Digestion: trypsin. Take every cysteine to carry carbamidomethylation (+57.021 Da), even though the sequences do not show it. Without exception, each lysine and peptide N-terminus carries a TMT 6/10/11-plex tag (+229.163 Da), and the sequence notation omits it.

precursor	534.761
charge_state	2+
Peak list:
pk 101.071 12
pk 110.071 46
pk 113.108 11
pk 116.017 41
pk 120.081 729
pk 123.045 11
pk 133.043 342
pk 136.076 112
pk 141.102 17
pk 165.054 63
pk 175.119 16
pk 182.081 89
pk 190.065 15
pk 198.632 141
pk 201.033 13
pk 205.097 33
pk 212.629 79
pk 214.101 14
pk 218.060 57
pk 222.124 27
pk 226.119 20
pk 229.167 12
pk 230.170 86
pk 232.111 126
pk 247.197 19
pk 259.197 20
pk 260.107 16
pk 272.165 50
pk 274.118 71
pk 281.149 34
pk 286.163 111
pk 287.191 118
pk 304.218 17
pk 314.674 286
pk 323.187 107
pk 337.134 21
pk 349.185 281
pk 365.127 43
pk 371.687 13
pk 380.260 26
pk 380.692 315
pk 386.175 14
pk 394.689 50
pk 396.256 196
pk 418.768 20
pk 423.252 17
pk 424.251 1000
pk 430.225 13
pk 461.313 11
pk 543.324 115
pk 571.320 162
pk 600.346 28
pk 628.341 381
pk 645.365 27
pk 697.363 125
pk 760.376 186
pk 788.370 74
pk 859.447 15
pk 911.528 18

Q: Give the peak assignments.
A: 110.071 imm(H); 120.081 imm(F); 133.043 imm(C(cam)); 136.076 imm(Y); 182.081 y1; 190.065 GC-CO internal; 205.097 FG internal; 218.060 GC internal; 230.170 intact tag; 232.111 CV-CO internal; 259.197 a1; 260.107 CV internal; 281.149 y2; 287.191 b1; 314.674 b4²⁺; 365.127 FGC internal; 394.689 b5²⁺; 396.256 a2; 424.251 b2; 543.324 a3; 571.320 b3; 600.346 a4; 628.341 b4; 760.376 a5; 788.370 b5

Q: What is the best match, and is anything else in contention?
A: GHFGCVY
Assignment confidence: 0.98

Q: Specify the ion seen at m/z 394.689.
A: The signal at m/z 394.689 corresponds to b5²⁺, namely the first 5 residues (GHFGC), charge 2+.